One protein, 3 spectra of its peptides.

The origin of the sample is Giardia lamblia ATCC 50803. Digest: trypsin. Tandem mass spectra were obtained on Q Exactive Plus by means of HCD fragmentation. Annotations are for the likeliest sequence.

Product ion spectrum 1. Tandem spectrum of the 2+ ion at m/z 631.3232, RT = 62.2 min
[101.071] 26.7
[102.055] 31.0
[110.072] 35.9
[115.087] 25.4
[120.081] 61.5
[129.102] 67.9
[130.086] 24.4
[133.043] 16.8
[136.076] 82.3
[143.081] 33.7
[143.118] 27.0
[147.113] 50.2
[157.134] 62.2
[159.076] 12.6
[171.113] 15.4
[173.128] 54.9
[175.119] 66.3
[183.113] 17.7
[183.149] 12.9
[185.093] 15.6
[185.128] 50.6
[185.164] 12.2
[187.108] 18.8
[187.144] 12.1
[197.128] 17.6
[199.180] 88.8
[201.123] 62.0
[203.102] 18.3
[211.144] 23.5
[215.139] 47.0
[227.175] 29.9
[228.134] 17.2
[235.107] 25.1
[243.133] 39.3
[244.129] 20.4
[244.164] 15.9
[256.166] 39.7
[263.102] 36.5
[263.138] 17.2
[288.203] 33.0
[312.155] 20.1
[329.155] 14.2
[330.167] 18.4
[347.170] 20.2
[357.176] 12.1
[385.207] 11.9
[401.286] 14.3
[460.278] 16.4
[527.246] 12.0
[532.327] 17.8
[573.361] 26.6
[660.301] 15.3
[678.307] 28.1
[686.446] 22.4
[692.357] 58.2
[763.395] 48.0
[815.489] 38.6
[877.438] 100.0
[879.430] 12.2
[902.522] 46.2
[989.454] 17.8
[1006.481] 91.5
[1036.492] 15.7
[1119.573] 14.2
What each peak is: {"y1": 175.119, "y2": 288.203, "y3": 401.286, "y4": 532.327, "y5": 692.357, "y6": 763.395, "y7": 877.438, "y8": 1006.481, "y9": 1119.573, "b2": 143.081, "b3": 256.166, "b4": 385.207, "y8-NH3": 989.454, "a2": 115.087, "int(IEN)": 357.176, "immonium E": 102.055, "immonium C(cam)": 133.043}
First choice: AAIENAC(cam)MILR
Conf.: high

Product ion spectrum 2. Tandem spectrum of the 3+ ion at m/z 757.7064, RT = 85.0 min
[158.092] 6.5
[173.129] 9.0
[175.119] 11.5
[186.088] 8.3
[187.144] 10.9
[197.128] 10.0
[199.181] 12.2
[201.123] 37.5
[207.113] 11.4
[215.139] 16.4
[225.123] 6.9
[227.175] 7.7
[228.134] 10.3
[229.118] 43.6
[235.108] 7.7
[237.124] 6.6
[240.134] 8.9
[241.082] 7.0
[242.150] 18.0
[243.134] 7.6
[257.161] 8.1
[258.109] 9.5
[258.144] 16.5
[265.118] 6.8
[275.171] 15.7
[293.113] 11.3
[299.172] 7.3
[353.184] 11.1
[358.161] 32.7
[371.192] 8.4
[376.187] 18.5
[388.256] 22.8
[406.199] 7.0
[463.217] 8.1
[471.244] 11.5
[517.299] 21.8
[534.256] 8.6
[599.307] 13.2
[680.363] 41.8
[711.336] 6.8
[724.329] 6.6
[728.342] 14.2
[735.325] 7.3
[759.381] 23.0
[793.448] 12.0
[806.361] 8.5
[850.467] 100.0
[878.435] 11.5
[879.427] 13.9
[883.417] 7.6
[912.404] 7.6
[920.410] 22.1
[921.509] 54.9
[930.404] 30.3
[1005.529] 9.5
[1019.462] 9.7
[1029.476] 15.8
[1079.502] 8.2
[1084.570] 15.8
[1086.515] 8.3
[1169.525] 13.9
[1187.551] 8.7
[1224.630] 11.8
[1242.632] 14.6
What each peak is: {"y2": 275.171, "y3": 388.256, "y4": 517.299, "y5": 680.363, "y6": 793.448, "y7": 850.467, "y8": 921.509, "y9": 1084.570, "y11": 1242.632, "b2": 229.118, "b3": 358.161, "b4": 471.244, "b5": 599.307, "b6": 728.342, "b8": 930.404, "b9": 1029.476, "b11": 1187.551, "y2-H2O": 257.161, "y2-NH3": 258.144, "y11-H2O": 1224.630, "b8-H2O": 912.404, "b11-H2O": 1169.525, "a2": 201.123, "int(YA-CO)": 207.113, "int(EL-CO)": 215.139, "int(EL-H2O)": 225.123, "int(YA)": 235.108, "int(TY-CO)": 237.124, "int(LQ)": 242.150, "int(EL)": 243.134, "int(QE)": 258.109, "int(TY)": 265.118, "int(YE)": 293.113, "int(ELQ-H2O)": 353.184, "int(ELQ)": 371.192, "int(LYE)": 406.199, "int(GLYE)": 463.217, "int(YELQ)": 534.256}
First choice: VEELQESDVGTYAGLYELQK
Conf.: high

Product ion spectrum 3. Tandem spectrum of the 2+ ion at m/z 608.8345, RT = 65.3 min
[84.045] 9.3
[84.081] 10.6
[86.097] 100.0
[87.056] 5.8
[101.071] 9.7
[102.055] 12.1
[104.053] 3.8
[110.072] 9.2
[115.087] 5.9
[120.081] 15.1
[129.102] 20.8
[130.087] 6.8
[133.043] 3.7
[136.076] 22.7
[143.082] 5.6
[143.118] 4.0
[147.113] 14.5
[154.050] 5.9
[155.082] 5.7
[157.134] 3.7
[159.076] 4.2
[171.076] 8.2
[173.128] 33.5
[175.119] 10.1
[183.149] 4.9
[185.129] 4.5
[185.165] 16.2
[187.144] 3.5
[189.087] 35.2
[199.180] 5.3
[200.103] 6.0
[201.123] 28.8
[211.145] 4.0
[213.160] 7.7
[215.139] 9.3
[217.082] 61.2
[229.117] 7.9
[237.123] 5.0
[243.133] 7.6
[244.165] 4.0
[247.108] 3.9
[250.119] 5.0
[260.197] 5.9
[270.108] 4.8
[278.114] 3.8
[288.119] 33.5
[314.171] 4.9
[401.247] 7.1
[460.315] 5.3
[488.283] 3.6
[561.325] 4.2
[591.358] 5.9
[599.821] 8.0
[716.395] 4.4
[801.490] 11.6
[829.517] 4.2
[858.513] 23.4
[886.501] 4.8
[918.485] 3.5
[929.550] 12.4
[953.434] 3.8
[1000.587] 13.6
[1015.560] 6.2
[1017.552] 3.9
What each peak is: {"y1": 147.113, "y2": 260.197, "y4": 460.315, "y5": 591.358, "y7": 801.490, "y7^2": 401.247, "y8": 858.513, "y9": 929.550, "y10": 1000.587, "b2": 217.082, "b3": 288.119, "y1-H2O": 129.102, "y1-NH3": 130.087, "b3-H2O": 270.108, "a2": 189.087, "int(AA-CO)": 115.087, "int(AA)": 143.082, "int(GP)": 155.082, "int(TV-CO)": 173.128, "int(PI-CO)": 183.149, "int(VL-CO)": 185.165, "int(AAG)": 200.103, "int(TV)": 201.123, "int(PI)": 211.145, "int(VL)": 213.160, "immonium E-H2O": 84.045, "immonium K-NH3": 84.081, "immonium L/I": 86.097, "immonium E": 102.055, "immonium M": 104.053}
First choice: SEAAGPIMTVLK
Conf.: high

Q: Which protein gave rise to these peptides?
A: T-complex protein 1 subunit gamma (GL50803_0017411, A8B8R9, Giardia intestinalis).

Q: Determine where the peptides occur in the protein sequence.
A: SEAAGPIMTVLK (154-165), VEELQESDVGTYAGLYELQK (368-387), AAIENACMILR (542-552).

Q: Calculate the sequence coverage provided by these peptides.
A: Coverage = 43/564 residues = 8%.